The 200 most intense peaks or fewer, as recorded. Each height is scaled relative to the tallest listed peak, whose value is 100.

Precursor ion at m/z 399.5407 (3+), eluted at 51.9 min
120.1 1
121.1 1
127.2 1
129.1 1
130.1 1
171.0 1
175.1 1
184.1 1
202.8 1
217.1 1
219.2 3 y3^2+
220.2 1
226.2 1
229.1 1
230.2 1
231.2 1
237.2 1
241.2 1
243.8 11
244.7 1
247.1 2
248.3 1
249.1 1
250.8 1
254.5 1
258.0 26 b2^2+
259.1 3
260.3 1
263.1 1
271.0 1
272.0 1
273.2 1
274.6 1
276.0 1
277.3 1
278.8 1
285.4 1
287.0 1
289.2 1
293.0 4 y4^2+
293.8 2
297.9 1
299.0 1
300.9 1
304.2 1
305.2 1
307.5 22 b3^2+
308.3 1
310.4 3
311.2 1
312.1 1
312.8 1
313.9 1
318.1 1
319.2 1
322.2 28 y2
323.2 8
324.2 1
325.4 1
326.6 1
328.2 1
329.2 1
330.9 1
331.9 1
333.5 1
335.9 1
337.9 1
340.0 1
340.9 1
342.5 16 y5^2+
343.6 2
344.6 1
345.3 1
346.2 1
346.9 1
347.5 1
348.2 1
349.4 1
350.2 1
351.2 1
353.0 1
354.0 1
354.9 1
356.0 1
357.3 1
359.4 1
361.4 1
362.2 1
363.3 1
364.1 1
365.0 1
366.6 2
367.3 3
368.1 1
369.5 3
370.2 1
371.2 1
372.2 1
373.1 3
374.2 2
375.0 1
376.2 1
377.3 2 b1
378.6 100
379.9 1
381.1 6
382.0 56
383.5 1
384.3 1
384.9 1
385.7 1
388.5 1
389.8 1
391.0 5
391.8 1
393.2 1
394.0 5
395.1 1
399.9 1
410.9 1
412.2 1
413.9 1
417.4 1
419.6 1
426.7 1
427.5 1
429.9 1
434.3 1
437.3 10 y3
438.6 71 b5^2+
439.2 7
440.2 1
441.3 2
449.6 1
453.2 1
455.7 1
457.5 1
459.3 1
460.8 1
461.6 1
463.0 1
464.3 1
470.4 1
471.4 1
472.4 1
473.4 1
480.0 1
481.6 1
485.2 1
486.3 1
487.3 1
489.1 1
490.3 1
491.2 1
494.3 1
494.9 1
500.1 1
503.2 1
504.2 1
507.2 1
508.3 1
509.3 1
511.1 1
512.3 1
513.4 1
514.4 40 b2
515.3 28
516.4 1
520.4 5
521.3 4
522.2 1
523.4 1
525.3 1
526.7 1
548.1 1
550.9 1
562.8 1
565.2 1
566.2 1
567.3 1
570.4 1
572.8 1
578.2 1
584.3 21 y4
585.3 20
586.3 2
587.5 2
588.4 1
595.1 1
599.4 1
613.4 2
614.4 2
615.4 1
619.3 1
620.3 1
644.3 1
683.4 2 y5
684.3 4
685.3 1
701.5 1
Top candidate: [TMT6plex]-FHVFDM[Oxidation]R
Confidence in the match: 90%
Modified residues: a TMT 6/10/11-plex tag on the N-terminus and oxidation on M6
Molecular formula: C52[13C]4H82N13[15N]O13S
Precursor error: -0.7 ppm
Matched intensity: 41%
Cleavages seen: 5 of 6
Protein match: Dynein axonemal assembly factor 10 (DNAAF10, Q96MX6)
Position in protein: 236-242
Protein's organism: Homo sapiens

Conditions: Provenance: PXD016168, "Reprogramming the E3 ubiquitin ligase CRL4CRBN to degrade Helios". The analysed material came from Homo sapiens. Sample details: run type: fraction series; strain: Jurkat; material: cells; health: T-cell acute lymphoblastic leukemia cell line; time: 4 hours; tmt channels: vehicle (DMSO) x3, ALV1 1 µM, ALV2 1 µM; fraction: 12. The enzyme used for digestion was trypsin. Mass spectrometer Orbitrap Fusion Lumos, fragmentation CID. Low-resolution MS/MS; allow 0.5 m/z on fragment masses.